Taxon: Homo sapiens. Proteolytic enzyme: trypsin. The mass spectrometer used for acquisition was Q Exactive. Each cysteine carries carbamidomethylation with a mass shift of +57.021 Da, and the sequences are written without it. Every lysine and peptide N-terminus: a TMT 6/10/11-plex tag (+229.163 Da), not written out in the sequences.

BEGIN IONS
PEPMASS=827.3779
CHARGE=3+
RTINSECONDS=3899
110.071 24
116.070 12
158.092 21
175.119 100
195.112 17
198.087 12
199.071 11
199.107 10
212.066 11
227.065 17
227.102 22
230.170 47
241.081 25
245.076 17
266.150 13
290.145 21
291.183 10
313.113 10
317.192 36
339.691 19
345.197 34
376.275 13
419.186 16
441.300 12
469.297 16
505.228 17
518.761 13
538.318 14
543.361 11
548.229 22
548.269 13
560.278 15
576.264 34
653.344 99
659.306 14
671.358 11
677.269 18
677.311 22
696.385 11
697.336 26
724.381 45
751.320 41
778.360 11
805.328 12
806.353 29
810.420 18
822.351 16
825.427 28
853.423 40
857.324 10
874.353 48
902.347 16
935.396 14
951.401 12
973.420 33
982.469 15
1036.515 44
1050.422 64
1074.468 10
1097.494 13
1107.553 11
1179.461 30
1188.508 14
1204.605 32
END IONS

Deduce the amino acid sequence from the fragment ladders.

At charge 3+, a precursor m/z of 827.3779 gives a neutral mass of 2479.112 Da.

In the y series, reading runs from the C-terminus and begins at water plus a proton (19.018):
y1 175.119: +156.101 = R
y3 317.192: +142.073 = tentatively A + A
y5 560.278: +243.086 = possibly D + Q, or E + N, or G + W
y6 697.336: +137.058 = H
y7 810.420: +113.084 = L/I
y9 1036.515: +226.095 = possibly E + P
y10 1107.553: +71.038 = A
y11 1204.605: +97.052 = P
Whole peptide (MH+) minus the last y ion: 1275.51 = an open gap

The b ions, taken from the N-terminus, build up from a proton (1.007):
b1 345.197: +344.190 = D with the terminal +229.16
b2 505.228: +160.031 = C(+57.02)
b3 576.264: +71.036 = A
b4 677.311: +101.047 = T
b5 806.353: +129.042 = E
b6 935.396: +129.043 = E
b7 1050.422: +115.026 = D
b8 1179.461: +129.039 = E

Between the cleavages of b 1179.461 and y 1204.605, by the precursor mass: 97.06 = P

Putting the steps together: DCATEEDEPPA{226.095}LH{243.086}{142.073}R. This is not a full sequence. Mass does not tell L from I, so L stands for either.

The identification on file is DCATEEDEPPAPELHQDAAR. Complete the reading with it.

PE accounts for the 226.095 gap (calc. 226.095).
QD accounts for the 243.086 gap (calc. 243.086).
AA accounts for the 142.073 gap (calc. 142.074).
The whole peptide comes to 2479.112 Da, against 2479.112 measured.

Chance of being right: 99%
Peak identities:
110.071	H immonium
158.092	y1-NH3
175.119	y1
195.112	PP internal
199.107	EP-CO internal
227.065	ED-H2O internal
227.102	EP internal
230.170	cleaved tag
245.076	ED internal
266.150	PPA internal
317.192	y3
345.197	b1
505.228	b2
518.761	y9^2
548.269	a3
560.278	y5
576.264	b3
659.306	b4-H2O
677.311	b4
697.336	y6
778.360	a5
806.353	b5
810.420	y7
935.396	b6
1036.515	y9
1050.422	b7
1107.553	y10
1179.461	b8
1204.605	y11